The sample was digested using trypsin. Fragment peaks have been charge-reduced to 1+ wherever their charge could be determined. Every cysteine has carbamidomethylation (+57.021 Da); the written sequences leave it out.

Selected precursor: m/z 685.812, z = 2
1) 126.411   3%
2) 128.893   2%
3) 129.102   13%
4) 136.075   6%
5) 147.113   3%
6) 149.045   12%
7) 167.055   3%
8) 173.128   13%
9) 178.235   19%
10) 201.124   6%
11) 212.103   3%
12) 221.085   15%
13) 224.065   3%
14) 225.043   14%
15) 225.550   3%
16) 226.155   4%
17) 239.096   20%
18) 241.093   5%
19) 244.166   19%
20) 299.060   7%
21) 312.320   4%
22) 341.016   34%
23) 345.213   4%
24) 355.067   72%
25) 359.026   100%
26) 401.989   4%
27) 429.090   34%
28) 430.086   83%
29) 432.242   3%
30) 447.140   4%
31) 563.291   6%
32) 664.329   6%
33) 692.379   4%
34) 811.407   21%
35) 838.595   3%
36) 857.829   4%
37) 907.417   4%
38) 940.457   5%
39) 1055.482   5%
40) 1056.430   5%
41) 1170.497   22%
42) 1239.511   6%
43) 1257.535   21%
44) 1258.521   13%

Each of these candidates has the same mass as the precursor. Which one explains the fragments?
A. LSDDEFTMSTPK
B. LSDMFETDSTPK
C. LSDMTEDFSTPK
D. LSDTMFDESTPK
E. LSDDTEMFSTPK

Best fit: A

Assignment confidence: confident
Fragment assignments: 129.102 y1-H2O, 147.113 y1, 173.128 a2, 201.124 b2, 226.155 y2-H2O, 244.166 y2, 345.213 y3, 432.242 y4, 447.140 internal-SDDE, 563.291 y5, 664.329 y6, 811.407 y7, 940.457 y8, 1055.482 y9, 1170.497 y10, 1239.511 y11-H2O, 1257.535 y11